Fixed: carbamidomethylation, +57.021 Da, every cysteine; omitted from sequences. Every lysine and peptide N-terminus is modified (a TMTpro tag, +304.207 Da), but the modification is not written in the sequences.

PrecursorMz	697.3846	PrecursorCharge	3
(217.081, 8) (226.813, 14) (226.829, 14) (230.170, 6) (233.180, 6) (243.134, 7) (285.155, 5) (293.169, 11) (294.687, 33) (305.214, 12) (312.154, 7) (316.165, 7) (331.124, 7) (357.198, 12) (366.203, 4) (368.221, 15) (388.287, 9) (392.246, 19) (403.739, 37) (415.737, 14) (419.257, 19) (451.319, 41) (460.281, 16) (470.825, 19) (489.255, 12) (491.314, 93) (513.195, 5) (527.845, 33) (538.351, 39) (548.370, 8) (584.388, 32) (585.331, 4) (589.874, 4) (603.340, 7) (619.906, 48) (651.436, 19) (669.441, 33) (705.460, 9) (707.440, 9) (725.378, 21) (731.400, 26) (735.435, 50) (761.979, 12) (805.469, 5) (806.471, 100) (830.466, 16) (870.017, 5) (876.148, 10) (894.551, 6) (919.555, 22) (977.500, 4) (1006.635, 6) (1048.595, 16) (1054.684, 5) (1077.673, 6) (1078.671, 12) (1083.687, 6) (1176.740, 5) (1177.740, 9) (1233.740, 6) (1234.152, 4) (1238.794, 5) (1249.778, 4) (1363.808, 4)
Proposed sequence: NPSQVM[+15.9949]LDSFISK
Certainty: confident, 99%
Modifications: oxidation on M6 | Monoisotopic mass: 2089.1375 Da | Precursor mass error: -2.6 ppm | Share of listed intensity explained: 18% | Backbone bonds with an ion: 8 of 12 | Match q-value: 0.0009 | Protein: Threonine ammonia-lyase (ilvA, Q6MP14) | Location: 236-248 | Observed mass: 2089.132 Da | Stretches of unproven order: P2-S3, L7-F10
Peaks accounted for: 451.319 [y1]; 538.351 [y2]; 731.400 [b4]; 651.436 [y3]; 419.257 [b1]; 830.466 [b5]; 305.214 [tag ion]; 603.340 [b3]; 585.331 [b3-H2O]; 977.500 [b6]
Probable second peptide in the scan: SVPFALESENAVALNGKK (4+, m/z 697.41): 491.314 [b2]; 735.435 [b4]; 806.471 [b5]; 919.555 [b6]; 1048.595 [b7]; 1054.684 [y4]

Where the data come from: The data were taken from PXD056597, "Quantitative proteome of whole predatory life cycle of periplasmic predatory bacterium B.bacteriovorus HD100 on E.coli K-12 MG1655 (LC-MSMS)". In terms of species, the sample is from Bdellovibrio bacteriovorus HD100. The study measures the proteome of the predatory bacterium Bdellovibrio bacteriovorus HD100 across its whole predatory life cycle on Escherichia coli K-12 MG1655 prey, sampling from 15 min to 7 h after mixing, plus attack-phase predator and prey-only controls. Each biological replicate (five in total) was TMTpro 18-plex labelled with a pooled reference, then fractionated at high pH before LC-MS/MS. Protein cleavage by trypsin. The measurements were made on Orbitrap Fusion Lumos.